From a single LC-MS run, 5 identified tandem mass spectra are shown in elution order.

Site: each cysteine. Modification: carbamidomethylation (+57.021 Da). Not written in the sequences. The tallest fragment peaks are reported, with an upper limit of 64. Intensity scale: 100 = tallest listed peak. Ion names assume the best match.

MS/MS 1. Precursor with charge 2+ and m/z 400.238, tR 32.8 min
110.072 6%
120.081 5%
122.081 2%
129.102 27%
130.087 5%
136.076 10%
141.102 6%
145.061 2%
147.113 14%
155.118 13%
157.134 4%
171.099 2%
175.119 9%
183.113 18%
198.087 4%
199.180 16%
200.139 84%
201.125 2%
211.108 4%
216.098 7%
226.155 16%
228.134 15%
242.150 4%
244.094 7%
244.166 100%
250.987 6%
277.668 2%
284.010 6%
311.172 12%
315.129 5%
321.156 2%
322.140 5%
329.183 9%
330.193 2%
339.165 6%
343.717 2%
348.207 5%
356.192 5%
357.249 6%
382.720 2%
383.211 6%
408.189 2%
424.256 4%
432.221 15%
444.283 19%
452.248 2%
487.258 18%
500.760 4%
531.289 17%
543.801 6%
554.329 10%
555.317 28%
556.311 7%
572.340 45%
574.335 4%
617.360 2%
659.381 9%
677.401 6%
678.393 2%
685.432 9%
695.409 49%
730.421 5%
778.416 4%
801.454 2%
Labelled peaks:
ion	m/z
y1-H2O	129.102
y1-NH3	130.087
y1	147.113
int(SI-H2O)	183.113
int(QS-H2O)	198.087
a2	200.139
int(SI)	201.125
b2-NH3	211.108
int(QS)	216.098
y2-H2O	226.155
b2	228.134
int(LQ)	242.150
y2	244.166
y5-H2O++	277.668
int(LQS-H2O)	311.172
int(LQS)	329.183
b3-NH3	339.165
b3	356.192
y3	357.249
y4	444.283
y5-H2O	554.329
y5-NH3	555.317
b5	556.311
y5	572.340
Candidate sequences:
1. NLQSIPK (almost certain)
Monoisotopic mass: 798.4600 Da | Intensity explained: 61% | Taxon: Homo sapiens

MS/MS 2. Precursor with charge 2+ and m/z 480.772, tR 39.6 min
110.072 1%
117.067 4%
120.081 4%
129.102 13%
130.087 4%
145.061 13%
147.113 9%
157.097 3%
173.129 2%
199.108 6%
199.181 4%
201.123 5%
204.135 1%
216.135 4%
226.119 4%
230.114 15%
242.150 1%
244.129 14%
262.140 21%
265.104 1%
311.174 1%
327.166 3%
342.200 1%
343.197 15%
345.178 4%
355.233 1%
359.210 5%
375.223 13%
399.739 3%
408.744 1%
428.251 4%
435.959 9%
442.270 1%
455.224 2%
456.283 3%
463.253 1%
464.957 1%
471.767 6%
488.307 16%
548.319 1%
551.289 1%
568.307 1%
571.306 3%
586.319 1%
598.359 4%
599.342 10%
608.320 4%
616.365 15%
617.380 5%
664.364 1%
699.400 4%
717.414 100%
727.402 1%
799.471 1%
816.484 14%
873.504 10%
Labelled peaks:
ion	m/z
a2	117.067
y1-H2O	129.102
y1-NH3	130.087
b2	145.061
y1	147.113
int(GV)	157.097
int(VT-CO)	173.129
int(VT)	201.123
a3	216.135
b3-H2O	226.119
int(TQ)	230.114
int(QL)	242.150
b3	244.129
y2	262.140
b4-H2O	327.166
int(LID)	342.200
int(TQL)	343.197
b4	345.178
int(QLI)	355.233
y6++	359.210
y3	375.223
y7-H2O++	399.739
y7++	408.744
y8-H2O++	428.251
b5-H2O	455.224
int(TQLI)	456.283
prec-H2O++	471.767
y4	488.307
b6-H2O	568.307
b6	586.319
y5-H2O	598.359
y5-NH3	599.342
y5	616.365
b7	699.400
y6	717.414
y7	816.484
y8	873.504
Candidate sequences:
1. SGVTQLIDK (almost certain)
Monoisotopic mass: 959.5288 Da | Intensity explained: 88% | Taxon: Homo sapiens

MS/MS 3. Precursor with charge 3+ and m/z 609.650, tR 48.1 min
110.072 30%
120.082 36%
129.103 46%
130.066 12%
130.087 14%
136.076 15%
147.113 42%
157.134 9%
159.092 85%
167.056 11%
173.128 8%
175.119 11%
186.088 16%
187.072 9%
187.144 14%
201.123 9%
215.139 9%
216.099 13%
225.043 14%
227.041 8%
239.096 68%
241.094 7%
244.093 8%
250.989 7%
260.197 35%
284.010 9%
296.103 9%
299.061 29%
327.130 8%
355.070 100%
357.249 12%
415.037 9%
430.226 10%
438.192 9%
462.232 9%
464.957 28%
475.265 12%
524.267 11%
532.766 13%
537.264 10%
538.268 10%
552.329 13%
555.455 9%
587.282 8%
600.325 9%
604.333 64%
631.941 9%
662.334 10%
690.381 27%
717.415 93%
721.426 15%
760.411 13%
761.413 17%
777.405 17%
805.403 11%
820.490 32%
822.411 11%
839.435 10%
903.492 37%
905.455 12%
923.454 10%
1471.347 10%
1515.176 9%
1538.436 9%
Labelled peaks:
ion	m/z
immonium H	110.072
y1-H2O	129.103
y1-NH3	130.087
y1	147.113
immonium W	159.092
a2	215.139
y2	260.197
b8++	462.232
b4-H2O	475.265
y5	604.333
y6	717.415
b7	822.411
y7	903.492
b8-H2O	905.455
b8	923.454
Candidate sequences:
1. ELLHSQNTWLNTELK as its M+1 isotope (highly likely)
Monoisotopic mass: 1824.9370 Da | Intensity explained: 40% | Taxon: Homo sapiens

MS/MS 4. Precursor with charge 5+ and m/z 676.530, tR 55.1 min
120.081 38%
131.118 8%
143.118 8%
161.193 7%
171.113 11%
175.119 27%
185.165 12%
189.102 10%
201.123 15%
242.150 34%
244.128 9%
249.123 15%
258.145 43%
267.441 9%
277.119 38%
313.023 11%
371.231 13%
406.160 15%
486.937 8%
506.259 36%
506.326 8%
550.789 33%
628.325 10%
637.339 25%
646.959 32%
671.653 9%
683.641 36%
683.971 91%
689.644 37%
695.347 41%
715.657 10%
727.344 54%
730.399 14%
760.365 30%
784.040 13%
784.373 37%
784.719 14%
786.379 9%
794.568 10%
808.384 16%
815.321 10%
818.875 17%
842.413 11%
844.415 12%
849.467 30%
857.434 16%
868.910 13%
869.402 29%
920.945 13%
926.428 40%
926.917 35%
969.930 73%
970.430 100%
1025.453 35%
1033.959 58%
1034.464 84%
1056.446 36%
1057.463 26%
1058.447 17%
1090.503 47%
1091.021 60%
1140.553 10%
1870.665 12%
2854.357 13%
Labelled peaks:
ion	m/z
immonium F	120.081
y1	175.119
int(AAV)	242.150
int(ATA)	244.128
b3	258.145
b4	371.231
b6	628.325
y15+++	646.959
y16+++	689.644
y10++	695.347
y17+++	727.344
y18+++	760.365
y19+++	784.040
b9	857.434
y13++	868.910
y14++	926.428
y15++	969.930
y15++ isotope	970.430
y16-NH3++	1025.453
y16++	1033.959
y16++ isotope	1034.464
y17++	1090.503
Candidate sequences:
1. SGILEQTGATAAVLQSDTMDHYRTFHMLER (highly likely)
Monoisotopic mass: 3377.6133 Da | Intensity explained: 50% | Taxon: Homo sapiens

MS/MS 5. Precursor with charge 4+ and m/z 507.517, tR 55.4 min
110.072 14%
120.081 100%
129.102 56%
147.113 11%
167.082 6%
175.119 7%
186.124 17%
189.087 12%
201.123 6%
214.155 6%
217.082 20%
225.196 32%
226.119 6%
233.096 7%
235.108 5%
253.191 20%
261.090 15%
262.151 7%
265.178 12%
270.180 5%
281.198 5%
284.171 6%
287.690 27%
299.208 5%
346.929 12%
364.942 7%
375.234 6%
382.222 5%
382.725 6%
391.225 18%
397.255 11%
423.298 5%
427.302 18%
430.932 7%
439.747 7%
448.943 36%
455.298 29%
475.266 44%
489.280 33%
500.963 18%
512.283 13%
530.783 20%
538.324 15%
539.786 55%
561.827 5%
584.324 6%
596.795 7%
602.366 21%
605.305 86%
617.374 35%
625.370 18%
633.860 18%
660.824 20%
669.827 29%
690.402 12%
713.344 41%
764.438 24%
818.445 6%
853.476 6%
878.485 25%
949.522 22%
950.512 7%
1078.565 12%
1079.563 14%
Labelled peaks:
ion	m/z
immonium F	120.081
y1	175.119
b2	186.124
int(SE-CO)	189.087
int(LS)	201.123
int(SE)	217.082
int(EM-CO)	233.096
int(FS)	235.108
int(EM)	261.090
y2	262.151
int(LGV)	270.180
b3-H2O	281.198
b3	299.208
y3	375.234
y6++	382.725
a5	427.302
y7++	439.747
b5	455.298
y8++	475.266
y4	489.280
y9-H2O++	530.783
y9++	539.786
y10-NH3++	596.795
b6	602.366
y10++	605.305
y5	617.374
y11-H2O++	660.824
y11++	669.827
y12++	713.344
y6	764.438
b8	818.445
y7	878.485
y8	949.522
y9	1078.565
y9 isotope	1079.563
Candidate sequences:
1. GKLGVFSEMEANFKNLSR (almost certain)
Monoisotopic mass: 2026.0306 Da | Intensity explained: 65% | Taxon: Homo sapiens

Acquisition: The sample material stems from Homo sapiens. enzyme=trypsin. Fragmented using HCD.